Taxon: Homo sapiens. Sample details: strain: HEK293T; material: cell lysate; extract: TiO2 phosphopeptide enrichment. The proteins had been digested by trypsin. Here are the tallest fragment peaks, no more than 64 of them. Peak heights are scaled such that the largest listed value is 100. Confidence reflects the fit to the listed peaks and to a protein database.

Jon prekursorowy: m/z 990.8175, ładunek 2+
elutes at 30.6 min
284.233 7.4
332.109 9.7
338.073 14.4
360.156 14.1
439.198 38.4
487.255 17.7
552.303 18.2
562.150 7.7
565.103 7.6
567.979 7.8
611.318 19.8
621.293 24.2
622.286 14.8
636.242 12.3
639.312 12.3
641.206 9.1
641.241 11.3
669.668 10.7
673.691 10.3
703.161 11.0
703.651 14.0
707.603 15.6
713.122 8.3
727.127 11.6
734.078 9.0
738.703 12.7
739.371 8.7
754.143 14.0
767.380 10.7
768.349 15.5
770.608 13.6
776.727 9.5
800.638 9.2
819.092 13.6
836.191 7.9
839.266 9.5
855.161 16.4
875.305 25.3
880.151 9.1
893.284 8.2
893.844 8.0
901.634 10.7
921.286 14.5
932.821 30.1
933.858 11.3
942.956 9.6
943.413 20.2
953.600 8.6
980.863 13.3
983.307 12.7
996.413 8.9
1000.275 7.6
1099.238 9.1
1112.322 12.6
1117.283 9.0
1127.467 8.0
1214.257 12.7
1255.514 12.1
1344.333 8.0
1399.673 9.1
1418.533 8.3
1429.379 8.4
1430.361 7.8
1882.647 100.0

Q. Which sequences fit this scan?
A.
* YFQISQDEDES(ph)ES(ph)ED - secure

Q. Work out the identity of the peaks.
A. 855.161 (y(6)), 1099.238 (y(8)), 1214.257 (y(9)), 1429.379 (y(11)), 439.198 (b(3)), 639.312 (b(5)), 767.380 (b(6)), 1255.514 (b(10)), 332.109 (y(3)-98), 621.293 (b(5)-18), 622.286 (b(5)-17), 611.318 (a(5))